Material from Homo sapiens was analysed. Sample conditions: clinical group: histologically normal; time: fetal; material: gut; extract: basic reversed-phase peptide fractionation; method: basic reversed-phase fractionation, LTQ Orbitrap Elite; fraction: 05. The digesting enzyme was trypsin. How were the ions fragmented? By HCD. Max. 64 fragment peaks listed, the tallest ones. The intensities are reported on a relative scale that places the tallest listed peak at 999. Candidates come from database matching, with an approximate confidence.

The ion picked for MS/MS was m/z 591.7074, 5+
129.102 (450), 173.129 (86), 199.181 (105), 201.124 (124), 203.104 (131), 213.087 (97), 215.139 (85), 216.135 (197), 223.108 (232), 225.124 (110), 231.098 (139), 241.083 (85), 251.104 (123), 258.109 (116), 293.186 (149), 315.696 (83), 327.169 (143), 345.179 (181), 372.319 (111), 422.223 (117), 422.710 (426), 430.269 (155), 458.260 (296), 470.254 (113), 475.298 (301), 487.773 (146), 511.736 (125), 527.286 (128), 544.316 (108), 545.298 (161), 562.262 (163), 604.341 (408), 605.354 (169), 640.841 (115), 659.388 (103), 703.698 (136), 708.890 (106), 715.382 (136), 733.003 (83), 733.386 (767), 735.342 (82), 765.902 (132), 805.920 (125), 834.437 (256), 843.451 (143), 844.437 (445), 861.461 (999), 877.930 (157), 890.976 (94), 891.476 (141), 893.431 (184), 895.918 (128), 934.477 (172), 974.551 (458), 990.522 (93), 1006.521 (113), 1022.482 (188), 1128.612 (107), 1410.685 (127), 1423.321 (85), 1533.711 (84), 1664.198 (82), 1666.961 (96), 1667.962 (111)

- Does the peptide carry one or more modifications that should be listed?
  Negative.

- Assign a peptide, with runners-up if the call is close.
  {"LSKELSSTEAQLHDAQELLQEETRAK": "98%"}

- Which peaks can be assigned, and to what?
  475.298  y4
604.341  y5 +E
733.386  y6 +E
861.461  y7 +Q
974.551  y8 +L
487.773  y8++
544.316  y9++ +L
765.902  y13++
834.437  y14++ +H
890.976  y15++ +L
990.522  y17++ +AQ
703.698  y18+++ +E
201.124  b2 +LS
458.260  b4 +KE
805.920  b15++
934.477  b17++ +QE
129.102  y1-H2O
715.382  y6-H2O
843.451  y7-H2O
844.437  y7-NH3
422.223  y7-H2O++
422.710  y7-NH3++
173.129  a2
430.269  a4
327.169  int. SKE-H2O
345.179  int. SKE
891.476  y15++ M+1

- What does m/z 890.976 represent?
  Peak m/z 890.976 -> y15++: the last 15 residues (LHDAQELLQEETRAK), charge 2+.

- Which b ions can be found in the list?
  b2, b4, b15 and b17.